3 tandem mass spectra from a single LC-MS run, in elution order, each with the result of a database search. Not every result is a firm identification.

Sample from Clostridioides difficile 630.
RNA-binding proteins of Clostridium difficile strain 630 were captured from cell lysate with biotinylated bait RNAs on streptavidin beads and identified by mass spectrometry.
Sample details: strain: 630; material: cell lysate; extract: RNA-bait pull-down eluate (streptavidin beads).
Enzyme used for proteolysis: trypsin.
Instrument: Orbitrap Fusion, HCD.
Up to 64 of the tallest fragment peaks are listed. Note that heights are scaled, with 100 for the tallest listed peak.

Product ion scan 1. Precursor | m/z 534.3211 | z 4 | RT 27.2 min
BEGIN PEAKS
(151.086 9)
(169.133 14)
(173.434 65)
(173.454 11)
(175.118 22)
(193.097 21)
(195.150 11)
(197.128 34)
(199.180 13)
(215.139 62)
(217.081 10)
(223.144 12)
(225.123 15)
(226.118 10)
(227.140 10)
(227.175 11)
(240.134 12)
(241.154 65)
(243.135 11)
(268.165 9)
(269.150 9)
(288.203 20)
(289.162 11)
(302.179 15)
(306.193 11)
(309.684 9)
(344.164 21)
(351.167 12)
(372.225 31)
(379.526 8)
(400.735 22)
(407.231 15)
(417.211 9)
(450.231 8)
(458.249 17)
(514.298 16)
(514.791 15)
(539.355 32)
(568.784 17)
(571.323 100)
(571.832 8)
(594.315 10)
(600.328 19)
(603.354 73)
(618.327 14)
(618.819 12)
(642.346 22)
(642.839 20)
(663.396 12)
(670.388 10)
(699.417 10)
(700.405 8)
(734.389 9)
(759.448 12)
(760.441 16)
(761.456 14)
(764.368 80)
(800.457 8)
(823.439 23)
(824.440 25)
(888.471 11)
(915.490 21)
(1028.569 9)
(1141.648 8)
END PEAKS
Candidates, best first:
1. EKLNKPVAILLDTKGPEIR (prob. 0.99)
Annotation:
175.118 y(1)
240.134 b(2)-H2O
243.135 b(4)++
268.165 int PVA
288.203 y(2)
400.735 y(7)++
458.249 y(8)++
514.298 y(4)
514.791 y(9)++
571.323 y(5)
663.396 y(12)++
699.417 y(6)
761.456 y(14)++
800.457 y(7)
915.490 y(8)
1028.569 y(9)
1141.648 y(10)

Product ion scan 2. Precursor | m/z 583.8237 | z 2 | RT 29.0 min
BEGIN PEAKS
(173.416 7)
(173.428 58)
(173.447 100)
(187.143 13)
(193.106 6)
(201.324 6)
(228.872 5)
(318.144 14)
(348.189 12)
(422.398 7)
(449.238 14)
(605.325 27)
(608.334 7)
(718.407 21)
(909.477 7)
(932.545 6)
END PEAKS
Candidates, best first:
1. FSTLLGVTGSGK (prob. 0.90)
Annotation:
318.144 b(3)-H2O
348.189 y(4)
449.238 b(4)
605.325 y(7)
718.407 b(7)
932.545 y(10)

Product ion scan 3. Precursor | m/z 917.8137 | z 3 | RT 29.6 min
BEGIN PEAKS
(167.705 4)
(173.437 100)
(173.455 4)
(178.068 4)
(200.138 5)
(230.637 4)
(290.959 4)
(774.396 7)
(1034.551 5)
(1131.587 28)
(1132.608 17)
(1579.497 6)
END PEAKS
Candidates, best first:
1. AKKELSSTM[Oxidation]SSNINLPFITATAEGPK (prob. 0.60)
Annotation:
200.138 b(2)
774.396 y(8)
1034.551 y(10)
1131.587 y(11)